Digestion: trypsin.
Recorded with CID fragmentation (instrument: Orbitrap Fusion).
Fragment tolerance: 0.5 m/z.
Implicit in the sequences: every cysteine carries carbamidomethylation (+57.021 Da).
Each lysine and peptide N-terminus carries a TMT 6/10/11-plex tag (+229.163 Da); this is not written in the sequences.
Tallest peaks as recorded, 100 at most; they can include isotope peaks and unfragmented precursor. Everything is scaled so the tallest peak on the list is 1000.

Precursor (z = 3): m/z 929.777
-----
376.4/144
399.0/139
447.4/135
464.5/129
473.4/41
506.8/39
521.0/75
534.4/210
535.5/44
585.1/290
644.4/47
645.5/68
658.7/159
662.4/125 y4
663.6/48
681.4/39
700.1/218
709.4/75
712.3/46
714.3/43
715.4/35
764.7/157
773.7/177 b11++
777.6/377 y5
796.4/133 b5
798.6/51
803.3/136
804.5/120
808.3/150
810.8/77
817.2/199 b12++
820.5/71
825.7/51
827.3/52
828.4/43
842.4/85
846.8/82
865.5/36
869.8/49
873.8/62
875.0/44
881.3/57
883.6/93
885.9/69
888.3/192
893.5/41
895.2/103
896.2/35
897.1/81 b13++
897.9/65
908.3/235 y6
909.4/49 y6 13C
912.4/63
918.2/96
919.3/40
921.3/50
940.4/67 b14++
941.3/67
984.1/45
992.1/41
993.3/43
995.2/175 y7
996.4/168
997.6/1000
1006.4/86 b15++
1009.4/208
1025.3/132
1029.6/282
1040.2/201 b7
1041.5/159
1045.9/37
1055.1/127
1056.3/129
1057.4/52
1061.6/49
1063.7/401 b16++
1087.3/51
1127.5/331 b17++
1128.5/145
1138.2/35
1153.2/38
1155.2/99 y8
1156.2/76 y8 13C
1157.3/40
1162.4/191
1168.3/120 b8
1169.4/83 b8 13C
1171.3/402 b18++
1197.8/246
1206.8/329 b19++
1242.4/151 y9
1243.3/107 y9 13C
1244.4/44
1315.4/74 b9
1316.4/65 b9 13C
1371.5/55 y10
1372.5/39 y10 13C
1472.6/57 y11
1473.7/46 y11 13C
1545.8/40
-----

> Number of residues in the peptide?
It contains 20 residues.

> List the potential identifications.
SHNLDMIQFTESCSMDQSAK
Chance of being right: 99%

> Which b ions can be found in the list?
b5, b7, b8, b9, b11, b12, b13, b14, b15, b16, b17, b18 and b19.

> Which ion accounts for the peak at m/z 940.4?
Assignment for m/z 940.4: b14++, i.e. the first 14 residues (SHNLDMIQFTESCS), charge 2+.

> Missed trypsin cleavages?
None present.